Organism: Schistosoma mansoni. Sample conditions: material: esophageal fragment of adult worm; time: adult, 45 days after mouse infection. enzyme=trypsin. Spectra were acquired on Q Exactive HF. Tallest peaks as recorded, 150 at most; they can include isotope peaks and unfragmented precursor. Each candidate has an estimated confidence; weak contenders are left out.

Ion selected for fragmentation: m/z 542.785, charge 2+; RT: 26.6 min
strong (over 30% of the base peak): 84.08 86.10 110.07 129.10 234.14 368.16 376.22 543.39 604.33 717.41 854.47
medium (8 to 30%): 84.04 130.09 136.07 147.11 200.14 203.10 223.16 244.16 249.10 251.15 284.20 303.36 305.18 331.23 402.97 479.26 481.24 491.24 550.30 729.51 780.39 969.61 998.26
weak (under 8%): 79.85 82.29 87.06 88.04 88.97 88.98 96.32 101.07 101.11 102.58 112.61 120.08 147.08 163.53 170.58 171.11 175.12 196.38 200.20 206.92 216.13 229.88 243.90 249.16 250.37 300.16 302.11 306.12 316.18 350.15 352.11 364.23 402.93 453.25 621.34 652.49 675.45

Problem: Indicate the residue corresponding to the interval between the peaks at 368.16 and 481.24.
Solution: They sit 113.08 apart, and that matches leucine or isoleucine (L/I) (residue mass 113.08).

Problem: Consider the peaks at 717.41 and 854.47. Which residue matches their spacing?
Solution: The separation is 137.06, consistent with histidine (H) at residue mass 137.06.

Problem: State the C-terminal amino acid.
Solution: Lysine, i.e. K.

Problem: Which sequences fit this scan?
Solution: TEHILDAASK (0.99)

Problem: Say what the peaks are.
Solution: 84.04 immonium E-H2O, 84.08 immonium K-NH3, 86.10 immonium L/I, 88.04 immonium D, 101.11 immonium K, 110.07 immonium H, 129.10 y1-H2O, 130.09 y1-NH3, 147.11 y1, 203.10 a2, 216.13 y2-H2O, 223.16 internal HI-CO, 234.14 y2, 251.15 internal HI, 300.16 internal LDA, 305.18 y3, 350.15 b3-H2O, 368.16 b3, 376.22 y4, 453.25 a4, 479.26 internal HILD, 481.24 b4, 491.24 y5, 604.33 y6, 717.41 y7, 780.39 b7, 854.47 y8

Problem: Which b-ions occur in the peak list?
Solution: b3, b4 and b7.

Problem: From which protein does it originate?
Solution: Dehydrogenase/reductase SDR family member 1 (A0A5K4F1L1), residues 220 to 229.

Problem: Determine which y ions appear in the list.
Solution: y1, y2, y3, y4, y5, y6, y7 and y8.

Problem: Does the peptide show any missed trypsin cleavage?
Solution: Missed cleavages: none.